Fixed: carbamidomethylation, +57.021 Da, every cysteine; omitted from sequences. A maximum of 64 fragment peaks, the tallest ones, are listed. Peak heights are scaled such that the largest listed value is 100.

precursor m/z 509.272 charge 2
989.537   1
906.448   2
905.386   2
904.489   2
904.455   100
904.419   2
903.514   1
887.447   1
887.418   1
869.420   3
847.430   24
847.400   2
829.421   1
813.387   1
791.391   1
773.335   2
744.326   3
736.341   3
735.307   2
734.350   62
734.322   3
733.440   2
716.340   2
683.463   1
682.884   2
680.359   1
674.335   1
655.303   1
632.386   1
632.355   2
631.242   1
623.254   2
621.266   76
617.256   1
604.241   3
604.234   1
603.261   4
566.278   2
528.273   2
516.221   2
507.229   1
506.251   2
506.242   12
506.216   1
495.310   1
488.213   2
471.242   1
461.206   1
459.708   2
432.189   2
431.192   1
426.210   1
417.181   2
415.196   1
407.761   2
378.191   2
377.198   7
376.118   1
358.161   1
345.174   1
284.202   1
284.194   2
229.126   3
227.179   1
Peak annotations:
y3 +MAR 377.20
y4 +E 506.24
y5 +D 621.27
y6 +I 734.35
y7 +L 847.43
y8 +G 904.46
b3 +IGL 284.19
y2-NH3 229.13
y5-H2O 603.26
y5-NH3 604.24
y6-H2O 716.34
y7-H2O 829.42
y8-NH3 887.42
internal-IDE 358.16
internal-DEM 376.12
internal-LIDE 471.24
ID: IGLIDEMAR, probability 0.99
Mods: none
Molecular formula: C43H76N12O14S
Monoisotopic mass: 1016.5325 Da
Share of listed intensity explained: 79%
Backbone bonds with an ion: 6 of 8
Protein: Large ribosomal subunit protein uL4 (rpl4, A0ABY6HSE1)
Position in protein: 173-181
Neutral mass: 1016.529 Da

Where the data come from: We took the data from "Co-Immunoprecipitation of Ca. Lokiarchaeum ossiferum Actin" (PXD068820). Sample species: Candidatus Lokiarchaeum ossiferum. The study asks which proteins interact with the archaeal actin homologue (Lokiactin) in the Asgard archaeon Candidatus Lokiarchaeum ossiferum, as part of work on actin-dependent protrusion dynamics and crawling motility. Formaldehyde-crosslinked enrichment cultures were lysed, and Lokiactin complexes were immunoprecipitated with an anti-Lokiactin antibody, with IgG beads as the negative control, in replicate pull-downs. Sample details: material: formaldehyde-crosslinked cell lysate; treatment: anti-Lokiactin antibody pull-down; extract: immunoprecipitation, on-bead digest. The peptides result from digestion with trypsin. Measurements were performed with timsTOF HT as the instrument.